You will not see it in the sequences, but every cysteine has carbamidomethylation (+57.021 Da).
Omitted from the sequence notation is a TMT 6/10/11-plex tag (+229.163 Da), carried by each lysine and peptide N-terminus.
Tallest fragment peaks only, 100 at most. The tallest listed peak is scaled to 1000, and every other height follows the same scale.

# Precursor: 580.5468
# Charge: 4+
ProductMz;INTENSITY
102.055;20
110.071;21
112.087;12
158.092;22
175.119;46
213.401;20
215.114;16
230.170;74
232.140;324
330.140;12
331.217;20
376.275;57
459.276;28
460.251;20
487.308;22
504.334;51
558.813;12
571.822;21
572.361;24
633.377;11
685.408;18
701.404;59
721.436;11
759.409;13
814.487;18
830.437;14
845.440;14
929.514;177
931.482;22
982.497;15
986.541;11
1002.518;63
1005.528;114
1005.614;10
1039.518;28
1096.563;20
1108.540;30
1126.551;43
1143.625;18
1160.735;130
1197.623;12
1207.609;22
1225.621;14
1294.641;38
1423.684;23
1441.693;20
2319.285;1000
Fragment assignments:
y1 +K 376.28
y2 +Q 504.33
y3 +E 633.38
b4 685.41
b5 +C 845.44
b6 +H 982.50
b7 +G 1039.52
b8 +S 1126.55
b9 +V 1225.62
b11 +SE 1441.69
y2-NH3 487.31
b8-H2O 1108.54
b9-H2O 1207.61
b10-H2O 1294.64
b11-H2O 1423.68
a9 1197.62
E immonium 102.06
H immonium 110.07
cleaved tag 230.17
Best match: LINDCHGSVSEASSEQK, very high, 99%
Monoisotopic mass: 2318.1578 Da; Mass error: +0.1 ppm; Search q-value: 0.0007; Source protein: Lipopolysaccharide-responsive and beige-like anchor protein (LRBA, P50851); Precursor neutral mass: 2318.158 Da; Residues the ladder does not order: L1-D4, S10-E11, A12-S14

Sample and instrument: Sample species: Homo sapiens. The sample: material: esophageal biopsy; multiplexed: Barrett's esophagus, paired adjacent normal and non-Barrett's control biopsies. Enzyme: trypsin. Acquisition instrument: Q Exactive HF-X. These are deconvoluted peaks, so an ion of higher charge, the precursor included, can appear at its 1+ m/z.